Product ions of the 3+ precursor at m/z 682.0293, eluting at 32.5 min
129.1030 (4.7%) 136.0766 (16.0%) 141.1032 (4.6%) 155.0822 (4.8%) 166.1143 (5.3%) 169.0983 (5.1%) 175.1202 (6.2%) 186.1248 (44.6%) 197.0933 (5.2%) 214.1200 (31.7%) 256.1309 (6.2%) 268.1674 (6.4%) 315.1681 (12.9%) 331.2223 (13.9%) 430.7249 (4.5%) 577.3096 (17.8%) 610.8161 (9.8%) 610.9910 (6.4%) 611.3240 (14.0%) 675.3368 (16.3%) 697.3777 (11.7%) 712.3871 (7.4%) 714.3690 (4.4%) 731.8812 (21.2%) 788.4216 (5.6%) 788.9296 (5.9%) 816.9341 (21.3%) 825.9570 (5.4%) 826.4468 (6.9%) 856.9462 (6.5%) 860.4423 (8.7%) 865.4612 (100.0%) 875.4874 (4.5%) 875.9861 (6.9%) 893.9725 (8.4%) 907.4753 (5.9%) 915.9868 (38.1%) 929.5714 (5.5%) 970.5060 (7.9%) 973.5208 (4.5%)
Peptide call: NVTPGLLETFPNAFPDRR
Confidence in the match: 99%
Modifications: none | Elemental formula: C92H142N26O27 | Monoisotopic mass: 2043.0538 Da | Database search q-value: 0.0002 | Observed mass: 2043.066 Da | Stretches of unproven order: N1-V2, T9-D16
Peak labels: 155.0822: int PG, 166.1143: y2++, 175.1202: y1, 186.1248: a2, 197.0933: b2-NH3, 214.1200: b2, 256.1309: int TPG, 268.1674: int PGL, 315.1681: b3, 331.2223: y2, 577.3096: y15+++, 610.8161: y10++, 610.9910: y16+++, 675.3368: y11++, 731.8812: y12++, 788.4216: y13++, 788.9296: y13++ isotope, 816.9341: y14++, 856.9462: y15-NH3++, 865.4612: y15++, 907.4753: y16-NH3++, 915.9868: y16++

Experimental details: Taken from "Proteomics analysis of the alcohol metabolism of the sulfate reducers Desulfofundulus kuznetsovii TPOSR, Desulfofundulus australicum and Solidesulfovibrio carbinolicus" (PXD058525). Experimental condition: material: cells; genotype: wild type; treatment: electron donor: ethanol; dose: 20 mM; medium: sulfate basal medium with cobalt and vitamin B12; time: mid-exponential phase. The digesting enzyme was trypsin. Fragment spectra were generated by HCD and measured on Orbitrap Exploris 480.